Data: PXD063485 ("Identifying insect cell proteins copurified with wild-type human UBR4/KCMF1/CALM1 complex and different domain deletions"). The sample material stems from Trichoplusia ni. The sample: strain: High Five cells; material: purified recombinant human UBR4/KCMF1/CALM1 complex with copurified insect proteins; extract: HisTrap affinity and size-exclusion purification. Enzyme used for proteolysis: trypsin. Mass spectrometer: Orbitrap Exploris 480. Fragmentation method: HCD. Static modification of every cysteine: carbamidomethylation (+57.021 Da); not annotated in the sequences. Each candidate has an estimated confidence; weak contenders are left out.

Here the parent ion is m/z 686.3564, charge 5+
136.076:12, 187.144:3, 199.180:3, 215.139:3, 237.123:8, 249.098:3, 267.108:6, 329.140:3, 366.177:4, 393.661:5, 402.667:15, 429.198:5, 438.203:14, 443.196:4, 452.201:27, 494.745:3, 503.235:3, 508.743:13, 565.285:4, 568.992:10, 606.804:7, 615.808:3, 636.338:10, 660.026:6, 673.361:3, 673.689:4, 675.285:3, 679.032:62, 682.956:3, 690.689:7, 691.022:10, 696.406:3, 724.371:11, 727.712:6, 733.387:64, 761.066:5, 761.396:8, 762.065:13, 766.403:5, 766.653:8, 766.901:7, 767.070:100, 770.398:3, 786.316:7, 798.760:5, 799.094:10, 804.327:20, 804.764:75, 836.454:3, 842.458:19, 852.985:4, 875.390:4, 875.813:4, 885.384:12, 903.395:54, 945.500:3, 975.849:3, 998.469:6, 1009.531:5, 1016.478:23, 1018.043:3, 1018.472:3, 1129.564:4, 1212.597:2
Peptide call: EHVHGDEVILTYGASDLAERFLRAAPRNYK - 90%
Mods: none
Elemental formula: C152H235N45O46
Precursor error: +0.7 ppm
Share of listed intensity explained: 80%
Source protein: Translation initiation factor eIF2B subunit beta (LOC113492244, A0A7E5VAX0)
Taxon: Trichoplusia ni
Precursor neutral mass: 3426.746 Da
Fragment annotation: 136.076 -> imm Y, 187.144 -> internal-LT-CO, 215.139 -> internal-LT, 249.098 -> b2-H2O, 267.108 -> b2, 329.140 -> b6-H2O++, 366.177 -> b3, 393.661 -> b7-H2O++, 402.667 -> b7++, 429.198 -> internal-DLAE, 443.196 -> b8-H2O++, 452.201 -> b8++, 503.235 -> b4, 508.743 -> b9++, 565.285 -> b10++, 568.992 -> y14+++, 606.804 -> b11-H2O++, 615.808 -> b11++, 660.026 -> y17+++, 675.285 -> b6, 679.032 -> y18+++, 682.956 -> precursor-NH3^5, 696.406 -> y11++, 733.387 -> y19+++, 767.070 -> y20+++, 786.316 -> b7-H2O, 804.327 -> b7, 804.764 -> y21+++, 842.458 -> y22+++, 852.985 -> y14++, 885.384 -> b8-H2O, 903.395 -> b8, 945.500 -> y16-NH3++, 975.849 -> y26+++, 998.469 -> b9-H2O, 1009.531 -> y18-NH3++, 1016.478 -> b9, 1018.043 -> y18++, 1129.564 -> b10, 1212.597 -> b11-H2O